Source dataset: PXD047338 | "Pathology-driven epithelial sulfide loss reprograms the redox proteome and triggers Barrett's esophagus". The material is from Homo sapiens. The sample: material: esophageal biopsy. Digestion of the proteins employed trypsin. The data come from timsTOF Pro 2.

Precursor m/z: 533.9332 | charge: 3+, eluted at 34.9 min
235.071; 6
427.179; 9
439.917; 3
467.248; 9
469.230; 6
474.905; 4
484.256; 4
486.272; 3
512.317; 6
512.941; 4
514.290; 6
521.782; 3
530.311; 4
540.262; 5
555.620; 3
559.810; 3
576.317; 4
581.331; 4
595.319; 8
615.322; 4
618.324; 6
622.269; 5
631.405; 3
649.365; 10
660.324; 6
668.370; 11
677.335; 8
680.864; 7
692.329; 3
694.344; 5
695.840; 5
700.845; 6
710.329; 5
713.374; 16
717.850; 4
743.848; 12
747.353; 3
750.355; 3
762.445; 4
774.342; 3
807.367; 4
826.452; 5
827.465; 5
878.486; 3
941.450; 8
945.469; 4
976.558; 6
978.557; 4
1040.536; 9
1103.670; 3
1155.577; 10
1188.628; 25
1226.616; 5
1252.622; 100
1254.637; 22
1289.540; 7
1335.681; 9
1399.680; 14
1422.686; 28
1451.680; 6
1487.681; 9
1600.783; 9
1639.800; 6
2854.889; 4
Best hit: ISM[Oxidation]PDVDLHM[Oxidation]KGPK (near certain, 99%)
Mods: oxidation on M3 and oxidation on M10
Calculated mass: 1598.7797 Da
Mass error: -1.2 ppm
From protein: Neuroblast differentiation-associated protein AHNAK (AHNAK, Q09666)
Residues: 946-959
Order taken from the database: V6-D7, M10-K14
Peak labels:
427.179,internal PDVD
512.317,y5-CH4SO
540.262,internal PDVDL
576.317,y5
710.329,b7-CH4SO
713.374,y6
743.848,y13^2
774.342,b7
826.452,y7
976.558,y9-CH4SO
1040.536,y9
1155.577,y10
1188.628,y11-CH4SO
1252.622,y11
1399.680,y12